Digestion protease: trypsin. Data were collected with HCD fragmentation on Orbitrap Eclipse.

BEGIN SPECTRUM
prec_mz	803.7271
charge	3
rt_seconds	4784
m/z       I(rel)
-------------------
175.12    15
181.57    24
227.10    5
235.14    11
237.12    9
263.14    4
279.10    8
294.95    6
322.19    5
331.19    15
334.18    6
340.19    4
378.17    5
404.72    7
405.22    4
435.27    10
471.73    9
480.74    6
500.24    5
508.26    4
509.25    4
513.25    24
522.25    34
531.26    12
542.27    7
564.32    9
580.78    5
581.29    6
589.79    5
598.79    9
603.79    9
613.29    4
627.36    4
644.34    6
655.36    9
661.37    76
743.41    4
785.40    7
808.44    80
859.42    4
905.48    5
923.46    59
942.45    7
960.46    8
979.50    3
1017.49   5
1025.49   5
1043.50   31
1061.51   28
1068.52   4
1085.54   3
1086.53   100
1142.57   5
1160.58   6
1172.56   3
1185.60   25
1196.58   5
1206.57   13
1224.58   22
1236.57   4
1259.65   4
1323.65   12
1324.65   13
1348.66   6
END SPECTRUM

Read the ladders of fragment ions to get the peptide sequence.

A precursor at m/z 803.7271 with charge 3+ means a neutral mass of 2408.159 Da.

For the y series, read from the C-terminus and start from water plus a proton (19.018):
y1 175.12: +156.10 = R
y2 322.19: +147.07 = F
y3 435.27: +113.08 = L/I
y4 564.32: +129.05 = E
y5 661.37: +97.05 = P
y6 808.44: +147.07 = F
y7 923.46: +115.02 = D
y8 1086.53: +163.07 = Y
y9 1185.60: +99.07 = V
y10 1348.66: +163.06 = Y
Intact peptide (MH+) less the final y ion: 1060.51 = an unread stretch

b series, read from the N-terminus, beginning at a proton (1.007):
b? 334.18: +333.17 = an unread stretch
b? 405.22: +71.04 = A
b? 542.27: +137.05 = H
b? 655.36: +113.09 = L/I
b? 859.42: +204.06 = a gap that may be G + M(+15.99) (this step gives no order)
b? 960.46: +101.04 = T
b? 1061.51: +101.05 = T
b? 1224.58: +163.07 = Y
b? 1323.65: +99.07 = V

These steps get as far as (333.17 Da)AHL(204.06 Da)TTYVYDFPELFR, leaving the gaps open. Mass does not tell L from I, so L stands for either.

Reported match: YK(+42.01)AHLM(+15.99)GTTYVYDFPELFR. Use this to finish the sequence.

YK(+42.01) accounts for the 333.17 gap (calc. 333.169).
M(+15.99)G accounts for the 204.06 gap (calc. 204.057).
The whole peptide comes to 2408.151 Da, against 2408.159 measured.

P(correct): 99%
Interpreted peaks: y1 = 175.12 | int(PE) = 227.10 | int(YV-28) = 235.14 | int(YV) = 263.14 | int(YD) = 279.10 | y2 = 322.19 | y5^2 = 331.19 | b2 = 334.18 | int(PEL) = 340.19 | int(VYD) = 378.17 | y6^2 = 404.72 | b3 = 405.22 | y3 = 435.27 | b8-18^2 = 471.73 | b8^2 = 480.74 | b9-18^2 = 522.25 | b9^2 = 531.26 | b4 = 542.27 | y4 = 564.32 | b10-18^2 = 603.79 | a5 = 627.36 | y5-17 = 644.34 | b5 = 655.36 | y5 = 661.37 | y6 = 808.44 | b7 = 859.42 | y7 = 923.46 | b8-18 = 942.45 | b8 = 960.46 | b9-18 = 1043.50 | b9 = 1061.51 | y8-18 = 1068.52 | y8 = 1086.53 | b10-64 = 1160.58 | y9 = 1185.60 | a10 = 1196.58 | b10-18 = 1206.57 | b10 = 1224.58 | b11-64 = 1259.65 | b11 = 1323.65 | b11 M+1 = 1324.65 | y10 = 1348.66